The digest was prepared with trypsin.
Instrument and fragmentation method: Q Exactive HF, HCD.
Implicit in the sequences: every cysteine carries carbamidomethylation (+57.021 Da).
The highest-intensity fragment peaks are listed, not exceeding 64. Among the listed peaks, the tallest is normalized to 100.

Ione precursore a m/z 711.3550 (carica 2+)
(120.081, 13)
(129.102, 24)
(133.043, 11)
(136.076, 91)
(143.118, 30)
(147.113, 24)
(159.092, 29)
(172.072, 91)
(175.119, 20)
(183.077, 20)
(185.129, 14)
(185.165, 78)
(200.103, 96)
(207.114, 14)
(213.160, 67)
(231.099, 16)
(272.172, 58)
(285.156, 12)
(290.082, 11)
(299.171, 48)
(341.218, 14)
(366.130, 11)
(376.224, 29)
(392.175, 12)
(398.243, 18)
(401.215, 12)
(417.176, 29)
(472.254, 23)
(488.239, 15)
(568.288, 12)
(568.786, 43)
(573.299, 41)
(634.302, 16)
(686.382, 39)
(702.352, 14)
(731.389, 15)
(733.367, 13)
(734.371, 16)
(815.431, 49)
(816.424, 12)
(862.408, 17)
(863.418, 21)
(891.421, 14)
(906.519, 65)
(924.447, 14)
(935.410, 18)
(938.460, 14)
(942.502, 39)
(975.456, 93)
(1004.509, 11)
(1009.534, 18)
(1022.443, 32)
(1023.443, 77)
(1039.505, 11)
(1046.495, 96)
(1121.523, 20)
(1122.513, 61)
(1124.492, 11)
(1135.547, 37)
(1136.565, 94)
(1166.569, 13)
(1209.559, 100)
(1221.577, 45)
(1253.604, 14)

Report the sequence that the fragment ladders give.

The 2+ precursor at m/z 711.3550 corresponds to a neutral mass of 1420.695 Da.

In the y series, reading runs from the C-terminus and begins at water plus a proton (19.018):
y1 175.119: +156.101 = R
y2 272.172: +97.053 = P
y3 401.215: +129.043 = E
y4 472.254: +71.039 = A
y5 573.299: +101.045 = T
y6 686.382: +113.083 = L/I
y7 815.431: +129.049 = E
y8 975.456: +160.025 = C(+57.02)
y9 1046.495: +71.039 = A
y10 1209.559: +163.064 = Y
From the final y ion to the full peptide (MH+): 212.14 = possibly L/I + V (order not shown)

b ladder from the N-terminus, baseline proton = 1.007:
b2 213.160: +212.153 = possibly L/I + V (order not shown)
b3 376.224: +163.064 = Y

These steps get as far as [212.153]YACELTAEPR, leaving the gaps open. Leu and Ile weigh the same, so both are written L.

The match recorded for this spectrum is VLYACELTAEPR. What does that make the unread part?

Gap 212.153 -> VL (212.152)
Calculated mass 1420.702 Da; observed 1420.695 Da.

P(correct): 99%
Ions assigned: y1 +R at 175.119, y2 +P at 272.172, y3 +E at 401.215, y4 +A at 472.254, y5 +T at 573.299, y6 +L at 686.382, y7 +E at 815.431, y8 +C at 975.456, y8(2+) at 488.239, y9 +A at 1046.495, y10 +Y at 1209.559, b2 +VL at 213.160, b3 +Y at 376.224, a2 at 185.165, p-H2O(2+) at 702.352, imm. C(cam) at 133.043, imm. Y at 136.076
Probable second peptide in the scan: AQVVCEVLECGR, charge 2, m/z 710.34; its peaks: b2 at 200.103, b3 at 299.171, b4 at 398.243, y5 at 634.302, y6 at 733.367, y7 at 862.408, y8 at 1022.443